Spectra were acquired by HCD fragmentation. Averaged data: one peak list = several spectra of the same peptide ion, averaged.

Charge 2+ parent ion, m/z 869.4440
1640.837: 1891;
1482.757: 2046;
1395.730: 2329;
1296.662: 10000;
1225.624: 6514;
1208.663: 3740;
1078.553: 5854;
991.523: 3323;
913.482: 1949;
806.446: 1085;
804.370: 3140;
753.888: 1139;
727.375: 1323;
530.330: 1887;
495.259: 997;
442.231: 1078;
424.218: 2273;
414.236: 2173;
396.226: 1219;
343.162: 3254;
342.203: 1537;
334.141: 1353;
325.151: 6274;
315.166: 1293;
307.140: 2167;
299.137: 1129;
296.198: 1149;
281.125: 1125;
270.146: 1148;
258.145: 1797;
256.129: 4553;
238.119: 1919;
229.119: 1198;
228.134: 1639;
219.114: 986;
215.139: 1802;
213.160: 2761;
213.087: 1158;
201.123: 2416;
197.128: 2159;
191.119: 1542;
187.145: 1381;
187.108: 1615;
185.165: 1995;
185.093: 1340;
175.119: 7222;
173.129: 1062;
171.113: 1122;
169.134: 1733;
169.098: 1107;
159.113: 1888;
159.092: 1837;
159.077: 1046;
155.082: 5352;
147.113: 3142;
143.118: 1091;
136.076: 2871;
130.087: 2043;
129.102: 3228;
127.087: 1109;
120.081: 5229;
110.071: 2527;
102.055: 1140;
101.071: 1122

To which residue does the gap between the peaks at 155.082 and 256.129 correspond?
For a gap of 101.047, the match is threonine (T), with residue mass 101.048.

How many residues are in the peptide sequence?
16 residues in total.

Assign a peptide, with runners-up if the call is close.
PGTSVAFSGQFELLER, probability 99%

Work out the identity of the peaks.
| m/z | ion |
|---|---|
| 101.071 | Q immonium |
| 102.055 | E immonium |
| 120.081 | F immonium |
| 127.087 | a2 |
| 143.118 | int VA-CO |
| 155.082 | b2 |
| 159.077 | int GT |
| 159.113 | int SV-CO |
| 169.098 | int SV-H2O |
| 171.113 | int VA |
| 175.119 | y1 |
| 187.108 | int SV |
| 191.119 | int AF-CO |
| 219.114 | int AF |
| 228.134 | a3 |
| 238.119 | b3-H2O |
| 256.129 | b3 |
| 258.145 | int SVA |
| 315.166 | a4 |
| 325.151 | b4-H2O |
| 343.162 | b4 |
| 414.236 | a5 |
| 424.218 | b5-H2O |
| 442.231 | b5 |
| 495.259 | b6-H2O |
| 530.330 | y4 |
| 806.446 | y6 |
| 991.523 | y8 |
| 1078.553 | y9 |
| 1225.624 | y10 |
| 1296.662 | y11 |
| 1395.730 | y12 |
| 1482.757 | y13 |
| 1640.837 | y15 |

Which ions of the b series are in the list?
b2, b3, b4 and b5.

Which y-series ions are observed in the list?
y1, y4, y6, y8, y9, y10, y11, y12, y13 and y15.

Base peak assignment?
Identity of m/z 1296.662: y11 - the last 11 residues (AFSGQFELLER), charge 1+.

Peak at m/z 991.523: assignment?
m/z 991.523 = y8; the last 8 residues (GQFELLER), charge 1+.